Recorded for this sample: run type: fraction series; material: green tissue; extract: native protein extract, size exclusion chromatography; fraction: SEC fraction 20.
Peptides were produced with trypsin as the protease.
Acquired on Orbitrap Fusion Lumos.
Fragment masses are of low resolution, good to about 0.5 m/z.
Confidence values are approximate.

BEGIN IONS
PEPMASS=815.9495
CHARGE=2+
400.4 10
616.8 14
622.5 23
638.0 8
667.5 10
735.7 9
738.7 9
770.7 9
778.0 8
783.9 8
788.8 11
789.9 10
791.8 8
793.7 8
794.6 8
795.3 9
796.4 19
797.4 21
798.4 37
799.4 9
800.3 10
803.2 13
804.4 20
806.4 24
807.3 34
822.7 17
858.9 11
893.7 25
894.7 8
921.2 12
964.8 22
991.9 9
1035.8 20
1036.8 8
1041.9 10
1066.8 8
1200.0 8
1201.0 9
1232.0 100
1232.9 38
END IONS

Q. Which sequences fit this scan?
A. ISAQPVAAASLGQVYR
Estimated confidence: high, 99%

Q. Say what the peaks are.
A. 400.4 (b4), 616.8 (y12(2+)), 622.5 (y5), 667.5 (b7), 735.7 (y6), 738.7 (b8), 791.8 (b9-18), 807.3 (precursor-18(2+)), 822.7 (y7), 893.7 (y8), 894.7 (y8 iso1), 964.8 (y9), 1035.8 (y10), 1036.8 (y10 iso1), 1066.8 (b12), 1232.0 (y12), 1232.9 (y12 iso1)

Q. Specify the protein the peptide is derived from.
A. Protein kinase domain-containing protein (SELMODRAFT_170086, D8RDK8), residues 201 to 216 (other genes whose proteins hold it: 1).

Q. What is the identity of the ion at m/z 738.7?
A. The signal at m/z 738.7 corresponds to b8, namely the first 8 residues (ISAQPVAA), charge 1+.